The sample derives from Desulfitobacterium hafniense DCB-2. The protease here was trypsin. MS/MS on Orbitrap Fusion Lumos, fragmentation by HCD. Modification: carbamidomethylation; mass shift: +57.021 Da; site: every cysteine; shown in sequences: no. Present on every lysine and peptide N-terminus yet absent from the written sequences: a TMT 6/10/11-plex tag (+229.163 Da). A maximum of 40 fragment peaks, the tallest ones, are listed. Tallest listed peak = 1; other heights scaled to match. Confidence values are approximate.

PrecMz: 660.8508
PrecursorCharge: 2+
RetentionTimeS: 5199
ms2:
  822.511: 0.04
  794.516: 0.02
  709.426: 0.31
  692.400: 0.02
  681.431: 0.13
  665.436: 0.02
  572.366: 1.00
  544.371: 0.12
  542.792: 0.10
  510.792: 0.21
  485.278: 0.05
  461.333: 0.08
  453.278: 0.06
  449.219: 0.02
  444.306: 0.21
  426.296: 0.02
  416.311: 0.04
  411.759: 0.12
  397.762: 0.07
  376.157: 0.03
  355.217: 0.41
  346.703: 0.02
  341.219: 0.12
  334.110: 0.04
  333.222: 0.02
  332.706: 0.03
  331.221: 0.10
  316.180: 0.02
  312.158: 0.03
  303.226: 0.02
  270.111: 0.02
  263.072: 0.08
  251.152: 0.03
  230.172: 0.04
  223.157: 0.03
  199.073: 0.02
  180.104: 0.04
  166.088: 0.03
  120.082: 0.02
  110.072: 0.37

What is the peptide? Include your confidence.
#1 TLQHLM[Oxidation]DAF (prob. 0.99)

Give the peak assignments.
m/z 110.072: Imm-H
m/z 120.082: Imm-F
m/z 166.088: y1
m/z 223.157: HL-CO internal
m/z 230.172: whole tag
m/z 251.152: HL internal
m/z 263.072: M[Oxidation]D internal
m/z 303.226: a1
m/z 331.221: b1
m/z 334.110: M[Oxidation]DA internal
m/z 346.703: b4-NH3++
m/z 355.217: b4++
m/z 376.157: LM[Oxidation]D internal
m/z 411.759: b5++
m/z 416.311: a2
m/z 426.296: b2-H2O
m/z 444.306: b2
m/z 485.278: b6++
m/z 542.792: b7++
m/z 544.371: a3
m/z 572.366: b3
m/z 681.431: a4
m/z 692.400: b4-NH3
m/z 709.426: b4
m/z 794.516: a5
m/z 822.511: b5

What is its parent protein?
Rubrerythrin (Dhaf_2295, B8FT92), residues 6 to 14.